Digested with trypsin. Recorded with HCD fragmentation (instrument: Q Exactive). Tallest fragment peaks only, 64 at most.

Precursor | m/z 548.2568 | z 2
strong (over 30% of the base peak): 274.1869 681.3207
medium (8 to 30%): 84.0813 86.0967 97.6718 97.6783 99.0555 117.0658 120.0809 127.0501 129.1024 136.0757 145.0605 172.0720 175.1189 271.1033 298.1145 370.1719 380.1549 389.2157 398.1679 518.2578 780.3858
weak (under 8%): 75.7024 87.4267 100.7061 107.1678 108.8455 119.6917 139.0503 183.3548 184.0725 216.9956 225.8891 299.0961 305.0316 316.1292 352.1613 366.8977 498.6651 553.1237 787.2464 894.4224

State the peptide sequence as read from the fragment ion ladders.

The neutral mass calculated from the precursor m/z 548.2568 and charge 2+ is 1094.499 Da.

Reading the y ions from the C-terminus, with water plus a proton (19.018) as the start:
y1 175.1189: +156.1011 = R
y2 274.1869: +99.0680 = V
y3 389.2157: +115.0288 = D
y4 518.2578: +129.0421 = E
y5 681.3207: +163.0629 = Y
y6 780.3858: +99.0651 = V
y7 894.4224: +114.0366 = N
From the final y ion to the full peptide (MH+): 201.08 = a gap that may be N + S (this step gives no order)

b ions: N-terminus first, starting mass one proton (1.007):
b2 145.0605: +144.0532 = a gap that may be G + S (this step gives no order)
b4 316.1292: +171.0687 = a gap that may be G + N (this step gives no order)

Joining the ladders at b 145.0605 and y 894.4224: 57.03 = G

Putting the steps together: [144.0532]GNVYEDVR. This is not a full sequence.

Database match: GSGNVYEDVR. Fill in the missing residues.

GS accounts for the 144.0532 gap (calc. 144.053).
Peptide mass: 1094.499 Da (calculated).

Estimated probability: 99%
Peak labels: y2 at 274.1869, y5 at 681.3207, y4 at 518.2578, a2 at 117.0658, y1 at 175.1189, b2 at 145.0605, internal GN at 172.0720, y6 at 780.3858, y3 at 389.2157, b2-H2O at 127.0501, Imm-Y at 136.0757, b5-NH3 at 398.1679, b4-H2O at 298.1145, b4-NH3 at 299.0961, b4 at 316.1292, y7 at 894.4224, b3-H2O at 184.0725